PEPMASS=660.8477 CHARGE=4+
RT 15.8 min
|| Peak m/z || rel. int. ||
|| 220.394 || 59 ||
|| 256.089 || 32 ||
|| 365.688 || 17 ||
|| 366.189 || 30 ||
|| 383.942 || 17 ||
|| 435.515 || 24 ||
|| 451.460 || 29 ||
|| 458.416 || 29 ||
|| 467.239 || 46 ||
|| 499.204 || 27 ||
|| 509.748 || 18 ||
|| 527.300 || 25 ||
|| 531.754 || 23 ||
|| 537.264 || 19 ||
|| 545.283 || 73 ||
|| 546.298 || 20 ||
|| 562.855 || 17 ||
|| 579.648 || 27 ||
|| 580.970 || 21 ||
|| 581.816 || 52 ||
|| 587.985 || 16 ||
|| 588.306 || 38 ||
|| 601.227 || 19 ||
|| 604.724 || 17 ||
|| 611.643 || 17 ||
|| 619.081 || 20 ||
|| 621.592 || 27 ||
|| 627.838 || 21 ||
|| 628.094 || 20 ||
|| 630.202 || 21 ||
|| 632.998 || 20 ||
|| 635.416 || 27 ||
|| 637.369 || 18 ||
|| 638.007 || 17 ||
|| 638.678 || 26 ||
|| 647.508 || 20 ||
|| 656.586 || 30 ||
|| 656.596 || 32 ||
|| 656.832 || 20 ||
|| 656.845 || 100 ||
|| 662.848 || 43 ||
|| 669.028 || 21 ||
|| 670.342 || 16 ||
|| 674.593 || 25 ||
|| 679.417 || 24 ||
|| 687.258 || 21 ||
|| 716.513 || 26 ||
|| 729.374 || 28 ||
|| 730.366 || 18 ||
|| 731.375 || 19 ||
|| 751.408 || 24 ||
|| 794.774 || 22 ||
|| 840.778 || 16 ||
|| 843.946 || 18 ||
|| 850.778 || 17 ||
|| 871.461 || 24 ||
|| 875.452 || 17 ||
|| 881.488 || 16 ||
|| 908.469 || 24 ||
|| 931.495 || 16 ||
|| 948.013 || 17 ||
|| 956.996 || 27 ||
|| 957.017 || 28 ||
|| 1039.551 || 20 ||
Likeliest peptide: QRPYPSPGAVLRANAEASRTKQQD
ID confidence: low, 60%
Neutral mass: 2639.362 Da
Fragment annotation:
ion	m/z
y8(2+)	467.239
y9(2+)	531.754
b4	545.283
y18(3+)	638.007
precursor-17(4+)	656.586
precursor-17(4+) M+1	656.832
b6	729.374
y15(2+)	843.946
y20-18(2+)	1039.551

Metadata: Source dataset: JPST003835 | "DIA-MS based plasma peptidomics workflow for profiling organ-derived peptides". Material from Mus musculus was analysed. The sample: material: cerebellum; extract: endogenous peptide extract. Was there a digestion step? No, the peptides were measured without protease treatment. Instrument: timsTOF HT.